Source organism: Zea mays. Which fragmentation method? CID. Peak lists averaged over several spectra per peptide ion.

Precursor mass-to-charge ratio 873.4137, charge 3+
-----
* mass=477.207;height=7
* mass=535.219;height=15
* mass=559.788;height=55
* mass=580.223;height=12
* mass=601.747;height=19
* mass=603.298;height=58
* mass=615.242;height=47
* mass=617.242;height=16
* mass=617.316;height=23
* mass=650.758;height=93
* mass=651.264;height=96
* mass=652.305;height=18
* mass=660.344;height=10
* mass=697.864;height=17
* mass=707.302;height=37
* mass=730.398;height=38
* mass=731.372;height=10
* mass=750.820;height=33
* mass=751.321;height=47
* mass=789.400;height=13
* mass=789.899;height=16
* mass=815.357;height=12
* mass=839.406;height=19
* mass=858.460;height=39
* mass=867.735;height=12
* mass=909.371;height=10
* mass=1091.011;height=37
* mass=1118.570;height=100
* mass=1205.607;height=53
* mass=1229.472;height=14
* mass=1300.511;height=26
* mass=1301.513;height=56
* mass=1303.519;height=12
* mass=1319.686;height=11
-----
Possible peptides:
- KMDFEEFC(cam)AAAISPYQLEALER (confidence 90%)
Mods: carbamidomethylation on C8
Chemical formula: C116H176N28O37S2
Calculated monoisotopic mass: 2617.2193 Da
Order not fixed by the main ion series: K1-E5, E6-A10, P14-Y15, E18-R22
Peak assignments: y9^2+ (559.788); y10^2+ (603.298); b10^2+ (615.242); y5 (617.316); b11^2+ (650.758); b5 (651.264); b12^2+ (707.302); y6 (730.398); b13^2+ (750.820); b13^2+ isotope (751.321); y7 (858.460); precursor-NH3^3+ (867.735); b7-H2O (909.371); y9 (1118.570); y10 (1205.607); b10 (1229.472); b11 (1300.511)